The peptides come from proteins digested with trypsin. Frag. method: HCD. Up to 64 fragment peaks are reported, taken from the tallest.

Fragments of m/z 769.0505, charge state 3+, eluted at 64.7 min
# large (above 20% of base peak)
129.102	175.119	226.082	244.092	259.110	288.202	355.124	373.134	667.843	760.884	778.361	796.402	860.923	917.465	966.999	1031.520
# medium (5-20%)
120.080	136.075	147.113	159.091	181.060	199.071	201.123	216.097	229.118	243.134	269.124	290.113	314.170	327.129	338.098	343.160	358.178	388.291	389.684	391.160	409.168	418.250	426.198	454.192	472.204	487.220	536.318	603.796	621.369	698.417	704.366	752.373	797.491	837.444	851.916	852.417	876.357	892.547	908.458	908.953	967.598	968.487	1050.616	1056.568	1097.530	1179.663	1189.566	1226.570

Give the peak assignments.
m/z 175.119: y1
m/z 418.250: y3
m/z 778.361: y6
m/z 389.684: y6++
m/z 603.796: y10++
m/z 667.843: y11++
m/z 760.884: y12++
m/z 796.402: y13++
m/z 860.923: y14++
m/z 917.465: y15++
m/z 966.999: y16++
m/z 1031.520: y17++
m/z 244.092: b2
m/z 373.134: b3
m/z 472.204: b4
m/z 876.357: y7-NH3
m/z 1189.566: y10-NH3
m/z 752.373: y12-NH3++
m/z 851.916: y14-H2O++
m/z 852.417: y14-NH3++
m/z 908.458: y15-H2O++
m/z 908.953: y15-NH3++
m/z 226.082: b2-H2O
m/z 355.124: b3-H2O
m/z 454.192: b4-H2O
m/z 216.097: a2
m/z 201.123: int. SL
m/z 229.118: int. EV
m/z 243.134: int. LE
m/z 314.170: int. LEA
m/z 343.160: int. NEV
m/z 159.091: W immonium

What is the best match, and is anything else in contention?
ENEVLEAWKSLLDAC(+57.02)ESRR (0.99)